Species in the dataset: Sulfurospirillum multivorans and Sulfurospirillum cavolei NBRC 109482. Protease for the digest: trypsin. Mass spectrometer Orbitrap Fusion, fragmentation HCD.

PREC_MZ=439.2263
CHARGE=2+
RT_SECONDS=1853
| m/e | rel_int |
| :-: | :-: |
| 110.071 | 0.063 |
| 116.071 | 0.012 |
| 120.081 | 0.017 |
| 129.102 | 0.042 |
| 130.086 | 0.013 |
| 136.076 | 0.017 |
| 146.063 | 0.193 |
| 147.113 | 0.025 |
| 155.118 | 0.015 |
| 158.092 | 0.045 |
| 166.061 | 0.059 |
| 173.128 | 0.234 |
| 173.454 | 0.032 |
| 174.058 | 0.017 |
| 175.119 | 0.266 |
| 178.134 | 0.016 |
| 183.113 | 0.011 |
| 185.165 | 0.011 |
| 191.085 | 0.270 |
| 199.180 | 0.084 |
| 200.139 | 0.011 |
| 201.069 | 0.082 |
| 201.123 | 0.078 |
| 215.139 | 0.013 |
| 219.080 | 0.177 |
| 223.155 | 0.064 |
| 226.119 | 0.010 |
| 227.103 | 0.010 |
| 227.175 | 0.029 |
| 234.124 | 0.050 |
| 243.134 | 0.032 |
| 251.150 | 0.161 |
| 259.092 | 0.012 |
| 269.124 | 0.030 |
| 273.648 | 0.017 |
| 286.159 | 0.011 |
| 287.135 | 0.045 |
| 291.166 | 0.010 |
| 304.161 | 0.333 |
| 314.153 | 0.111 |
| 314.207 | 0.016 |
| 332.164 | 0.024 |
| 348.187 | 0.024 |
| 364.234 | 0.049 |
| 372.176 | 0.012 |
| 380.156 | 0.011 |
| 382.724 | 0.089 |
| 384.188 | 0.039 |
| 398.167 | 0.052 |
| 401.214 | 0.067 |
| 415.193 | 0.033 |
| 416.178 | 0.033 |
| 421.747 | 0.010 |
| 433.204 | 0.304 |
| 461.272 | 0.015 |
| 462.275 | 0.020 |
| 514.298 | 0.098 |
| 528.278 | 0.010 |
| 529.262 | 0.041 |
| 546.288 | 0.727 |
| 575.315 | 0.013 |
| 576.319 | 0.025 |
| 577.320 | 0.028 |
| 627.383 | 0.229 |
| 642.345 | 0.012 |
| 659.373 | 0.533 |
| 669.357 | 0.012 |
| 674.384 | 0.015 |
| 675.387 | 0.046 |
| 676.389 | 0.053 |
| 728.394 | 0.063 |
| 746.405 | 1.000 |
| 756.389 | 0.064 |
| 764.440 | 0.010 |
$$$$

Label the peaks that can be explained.
- y1 +R, 175.119
- y2 +E, 304.161
- y3 +E, 433.204
- y4 +I, 546.288
- y4²⁺, 273.648
- y5 +I, 659.373
- y6 +S, 746.405
- b2 +MS, 219.080
- b3 +I, 332.164
- y1-NH3, 158.092
- y2-NH3, 287.135
- y3-H2O, 415.193
- y3-NH3, 416.178
- y4-H2O, 528.278
- y4-NH3, 529.262
- y5-NH3, 642.345
- y6-H2O, 728.394
- b2-H2O, 201.069
- b3-H2O, 314.153
- a2, 191.085
- int. SI-CO, 173.128
- int. SI-H2O, 183.113
- int. II-CO, 199.180
- int. SI, 201.123
- int. IE-CO, 215.139
- int. II, 227.175
- int. IE, 243.134
- int. EE, 259.092
- int. SII, 314.207
- int. IEE, 372.176

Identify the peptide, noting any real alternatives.
MSIIEER (prob. 0.99)

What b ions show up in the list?
b2 and b3.

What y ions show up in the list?
y1, y2, y3, y4, y5 and y6.